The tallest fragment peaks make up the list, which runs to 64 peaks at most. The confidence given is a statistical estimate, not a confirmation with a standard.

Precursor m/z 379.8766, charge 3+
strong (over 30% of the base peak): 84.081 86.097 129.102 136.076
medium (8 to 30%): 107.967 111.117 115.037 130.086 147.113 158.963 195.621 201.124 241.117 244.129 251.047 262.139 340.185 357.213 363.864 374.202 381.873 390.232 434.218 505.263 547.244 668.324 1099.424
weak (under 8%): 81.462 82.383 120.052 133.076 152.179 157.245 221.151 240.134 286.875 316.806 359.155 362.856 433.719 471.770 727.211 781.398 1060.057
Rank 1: KEVLYDKDK, probability 0.99
Monoisotopic mass: 1136.6077 Da | Share of listed intensity explained: 68%
Fragment matches: 84.081 -> imm K-NH3, 86.097 -> imm L/I, 129.102 -> y1-H2O, 130.086 -> y1-NH3, 136.076 -> imm Y, 147.113 -> y1, 195.621 -> y3 2+, 240.134 -> b2-H2O, 241.117 -> b2-NH3, 244.129 -> y2-H2O, 262.139 -> y2, 340.185 -> b3-NH3, 357.213 -> b3, 359.155 -> internal DKD, 374.202 -> prec-NH3 3+, 390.232 -> y3, 505.263 -> y4, 668.324 -> y5, 781.398 -> y6

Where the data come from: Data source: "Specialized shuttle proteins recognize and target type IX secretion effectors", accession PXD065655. Sampled organism(s): Flavobacterium johnsoniae. The protease here was trypsin. Mass spectrometer: Q Exactive Plus. Processing: isotope clusters collapsed and converted to charge 1; other peaks left as measured.